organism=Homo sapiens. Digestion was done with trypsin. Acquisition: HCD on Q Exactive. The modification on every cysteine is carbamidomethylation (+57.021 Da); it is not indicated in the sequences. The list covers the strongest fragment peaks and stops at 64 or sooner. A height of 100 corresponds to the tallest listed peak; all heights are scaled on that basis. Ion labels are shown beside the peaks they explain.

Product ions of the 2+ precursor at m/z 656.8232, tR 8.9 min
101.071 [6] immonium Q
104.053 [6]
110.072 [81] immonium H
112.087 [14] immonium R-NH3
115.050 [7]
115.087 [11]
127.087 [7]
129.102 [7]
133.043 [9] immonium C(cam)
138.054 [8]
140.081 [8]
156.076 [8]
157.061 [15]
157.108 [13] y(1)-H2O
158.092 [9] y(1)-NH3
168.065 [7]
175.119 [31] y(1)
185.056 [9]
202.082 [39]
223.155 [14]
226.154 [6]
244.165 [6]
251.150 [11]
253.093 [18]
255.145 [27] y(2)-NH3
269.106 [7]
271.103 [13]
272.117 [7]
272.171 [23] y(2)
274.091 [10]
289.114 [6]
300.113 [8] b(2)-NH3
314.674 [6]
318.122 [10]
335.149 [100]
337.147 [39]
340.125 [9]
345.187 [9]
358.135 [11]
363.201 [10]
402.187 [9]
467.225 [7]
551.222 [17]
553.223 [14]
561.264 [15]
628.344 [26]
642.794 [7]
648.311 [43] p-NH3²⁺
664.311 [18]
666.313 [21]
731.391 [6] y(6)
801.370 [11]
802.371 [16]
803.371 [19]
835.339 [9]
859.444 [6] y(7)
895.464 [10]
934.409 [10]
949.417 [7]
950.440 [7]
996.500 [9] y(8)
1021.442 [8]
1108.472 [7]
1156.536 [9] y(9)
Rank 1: RCHQLVSCPR
Conf.: 99%
Mods: only the fixed ones
Formula: C52H89N21O15S2
Calculated monoisotopic mass: 1311.6288 Da
Precursor error: +2.3 ppm
Matched intensity: 31%
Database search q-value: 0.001
Species: Homo sapiens